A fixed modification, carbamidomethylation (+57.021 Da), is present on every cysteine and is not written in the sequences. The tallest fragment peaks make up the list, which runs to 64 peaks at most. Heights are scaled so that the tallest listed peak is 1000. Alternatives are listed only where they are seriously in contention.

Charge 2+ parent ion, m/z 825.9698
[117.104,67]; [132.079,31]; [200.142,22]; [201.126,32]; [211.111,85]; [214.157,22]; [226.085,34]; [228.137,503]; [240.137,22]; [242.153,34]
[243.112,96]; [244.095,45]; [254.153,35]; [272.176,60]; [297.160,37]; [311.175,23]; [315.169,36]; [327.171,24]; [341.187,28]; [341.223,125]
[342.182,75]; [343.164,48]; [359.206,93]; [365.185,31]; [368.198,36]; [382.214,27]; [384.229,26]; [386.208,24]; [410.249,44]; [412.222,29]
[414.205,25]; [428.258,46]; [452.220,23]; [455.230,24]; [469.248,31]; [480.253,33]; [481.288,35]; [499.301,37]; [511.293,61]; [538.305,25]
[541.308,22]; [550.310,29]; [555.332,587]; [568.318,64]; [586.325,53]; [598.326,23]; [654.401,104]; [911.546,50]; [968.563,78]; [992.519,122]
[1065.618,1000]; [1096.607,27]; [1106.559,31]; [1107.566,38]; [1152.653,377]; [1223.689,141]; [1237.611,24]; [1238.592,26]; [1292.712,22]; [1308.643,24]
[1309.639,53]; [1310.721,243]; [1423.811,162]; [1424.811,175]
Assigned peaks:
a2: 200.142
int LS: 201.126
b2-17: 211.111
int QL-28: 214.157
b2: 228.137
int QL: 242.153
y2: 272.176
int GSGI: 315.169
b3: 341.223
y3-17: 342.182
int SASP: 343.164
y3: 359.206
b4-18: 410.249
int PGSGI: 412.222
b4: 428.258
b5-18: 481.288
int PGSGIV: 511.293
y5-17: 538.305
y5: 555.332
b6-18: 568.318
b6: 586.325
y6: 654.401
y9: 911.546
y10: 968.563
y11: 1065.618
b12: 1096.607
y12: 1152.653
y13: 1223.689
y14: 1310.721
y15: 1423.811
y15 isotope: 1424.811
Possible identities:
* VQLSASPGSGIVPVSPR (0.99)
Elemental formula: C72H123N21O23
Calculated mass: 1649.9101 Da
Precursor mass error: +9.1 ppm
Explained intensity: 79%
Backbone bonds with an ion: 11 of 16
Source protein: Transcription factor E2F8 (E2F8, A0AVK6)
Observed mass: 1649.925 Da
Order not fixed by the main ion series: V1-Q2, S9-I11, P13-V14, P16-R17

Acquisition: The sample derives from Homo sapiens. Ion dissociation was performed by HCD.